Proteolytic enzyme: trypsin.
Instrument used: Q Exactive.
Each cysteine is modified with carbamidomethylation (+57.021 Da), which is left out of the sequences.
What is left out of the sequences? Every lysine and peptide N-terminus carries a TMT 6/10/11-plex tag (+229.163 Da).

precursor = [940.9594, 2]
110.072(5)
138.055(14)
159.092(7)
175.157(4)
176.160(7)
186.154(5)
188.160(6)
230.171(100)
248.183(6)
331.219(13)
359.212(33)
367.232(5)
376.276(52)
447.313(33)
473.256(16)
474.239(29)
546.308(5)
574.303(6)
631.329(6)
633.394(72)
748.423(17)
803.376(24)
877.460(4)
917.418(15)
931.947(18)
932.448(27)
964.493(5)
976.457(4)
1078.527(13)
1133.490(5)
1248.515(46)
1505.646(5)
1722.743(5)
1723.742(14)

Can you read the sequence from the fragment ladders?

Taking the precursor at m/z 940.9594 with its charge of 2+, we get a neutral mass of 1879.904 Da.

y series, reading in from the C-terminus, initial value water plus a proton (19.018):
y1 376.276: +357.258 = K(+229.16)
y2 447.313: +71.037 = A
y3 633.394: +186.081 = W
y4 748.423: +115.029 = D
y5 877.460: +129.037 = E
y6 964.493: +87.033 = S
y7 1078.527: +114.034 = N
Remainder from the last y ion to MH+: 802.38 = a gap of unknown composition

The b ions, taken from the N-terminus, build up from a proton (1.007):
b1 359.212: +358.205 = E with the terminal +229.16
b2 473.256: +114.044 = N
b3 574.303: +101.047 = T
b4 631.329: +57.026 = G
b6 803.376: +172.047 = possibly D + G (order not shown)
b7 917.418: +114.042 = N
b9 1133.490: +216.072 = possibly D + T, or E + S (order not shown)
b10 1248.515: +115.025 = D
b12 1505.646: +257.131 = possibly A + W, or R + T (order not shown)
Delta (MH+ - H2O - last b): 357.25 = K(+229.16)

Reading, N- to C-terminus: ENTG{172.047}NSEDWAK (unresolved stretches are given as masses).

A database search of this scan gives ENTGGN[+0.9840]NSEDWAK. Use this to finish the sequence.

172.047 Da is GN[+0.9840], whose residues add up to 172.048.
Whole peptide: calculated 1879.895 Da, measured 1879.904.

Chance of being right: 98%
Assigned peaks:
- 159.092: imm(W)
- 230.171: intact tag
- 331.219: a1
- 359.212: b1
- 376.276: y1
- 447.313: y2
- 473.256: b2
- 474.239: y6-17^2
- 546.308: a3
- 574.303: b3
- 631.329: b4
- 633.394: y3
- 748.423: y4
- 803.376: b6
- 877.460: y5
- 917.418: b7
- 931.947: precursor-18^2
- 932.448: precursor-17^2
- 964.493: y6
- 1078.527: y7
- 1133.490: b9
- 1248.515: b10
- 1505.646: b12